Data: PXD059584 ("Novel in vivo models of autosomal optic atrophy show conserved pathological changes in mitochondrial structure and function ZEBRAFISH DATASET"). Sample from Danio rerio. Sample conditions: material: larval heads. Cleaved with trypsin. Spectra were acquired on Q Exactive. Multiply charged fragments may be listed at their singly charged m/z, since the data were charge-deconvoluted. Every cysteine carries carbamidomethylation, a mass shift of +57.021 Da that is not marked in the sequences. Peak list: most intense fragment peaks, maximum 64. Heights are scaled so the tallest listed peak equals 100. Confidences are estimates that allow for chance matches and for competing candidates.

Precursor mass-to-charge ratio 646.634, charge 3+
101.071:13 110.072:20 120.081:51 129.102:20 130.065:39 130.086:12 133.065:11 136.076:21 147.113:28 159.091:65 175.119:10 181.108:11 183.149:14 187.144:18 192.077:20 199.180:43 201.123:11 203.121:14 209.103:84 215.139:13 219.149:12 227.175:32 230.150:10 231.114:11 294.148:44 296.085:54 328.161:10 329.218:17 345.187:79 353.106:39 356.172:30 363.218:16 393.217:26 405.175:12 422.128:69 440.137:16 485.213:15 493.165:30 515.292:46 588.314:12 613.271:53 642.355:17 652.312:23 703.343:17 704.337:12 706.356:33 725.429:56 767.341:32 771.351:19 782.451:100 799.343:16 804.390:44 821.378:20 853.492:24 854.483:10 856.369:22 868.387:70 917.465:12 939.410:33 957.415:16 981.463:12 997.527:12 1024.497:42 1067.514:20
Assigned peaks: 209.103 b2, 868.387 y7, 159.091 imm W, 613.271 b5, 120.081 imm F, 804.390 y7-CH4SO, 294.148 y2, 939.410 b8-H2O, 767.341 y6, 356.172 b3, 147.113 y1, 393.217 y3, 652.312 y5, 856.369 b7, 110.072 imm H, 129.102 y1-H2O, 771.351 a6, 703.343 y6-CH4SO, 329.218 y3-CH4SO, 957.415 b8, 799.343 b6, 485.213 b4, 101.071 imm Q, 405.175 int. FEQ, 130.086 y1-NH3, 588.314 y5-CH4SO, 981.463 y8, 181.108 a2, 230.150 y2-CH4SO
Proposed sequence: AHFEQWGTLTDCVVM(+15.99)K [0.99]
Modified residues: oxidation on M15 | Molecular formula: C85H128N22O26S2 | Monoisotopic mass: 1936.8812 Da | Share of listed intensity explained: 46% | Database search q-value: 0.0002 | Source protein: Heterogeneous nuclear ribonucleoprotein A1 (hnrnpa1b, Q803K3) | Order not shown by the fragments: A1-H2, C12-V13